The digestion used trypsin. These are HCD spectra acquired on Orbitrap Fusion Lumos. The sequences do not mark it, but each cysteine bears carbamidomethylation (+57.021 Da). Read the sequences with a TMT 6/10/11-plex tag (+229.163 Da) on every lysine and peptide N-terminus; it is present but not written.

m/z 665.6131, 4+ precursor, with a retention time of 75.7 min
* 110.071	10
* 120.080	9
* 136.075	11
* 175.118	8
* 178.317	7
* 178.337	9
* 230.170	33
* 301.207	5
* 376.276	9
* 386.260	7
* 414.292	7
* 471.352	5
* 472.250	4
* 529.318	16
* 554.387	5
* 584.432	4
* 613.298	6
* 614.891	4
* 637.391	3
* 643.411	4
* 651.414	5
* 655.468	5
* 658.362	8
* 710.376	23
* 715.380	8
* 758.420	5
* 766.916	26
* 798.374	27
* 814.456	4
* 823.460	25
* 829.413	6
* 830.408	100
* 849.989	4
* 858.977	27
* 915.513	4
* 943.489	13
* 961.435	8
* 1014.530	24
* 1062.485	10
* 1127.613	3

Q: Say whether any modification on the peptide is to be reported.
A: No modification to report.

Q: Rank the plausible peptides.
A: ALDEGDIALLKTYGQSTYSR
Chance of being right: 99%

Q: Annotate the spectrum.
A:
immonium Y	136.075
y1	175.118
tag ion	230.170
b1	301.207
b2	414.292
int(LK)	471.352
b3	529.318
int(LLK)	584.432
y5	613.298
int(ALLK)	655.468
b4	658.362
y10^2	710.376
b5	715.380
y11^2	766.916
y7	798.374
y12-H2O^2	814.456
y12^2	823.460
b6	830.408
y13^2	858.977
y14^2	915.513
b7	943.489
y8	961.435
b8	1014.530
y9	1062.485
b9	1127.613

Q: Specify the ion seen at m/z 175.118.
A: At m/z 175.118: y1, corresponding to the last residue (R), charge 1+.

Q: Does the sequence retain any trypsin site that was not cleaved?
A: Yes: after K11 (1 in all).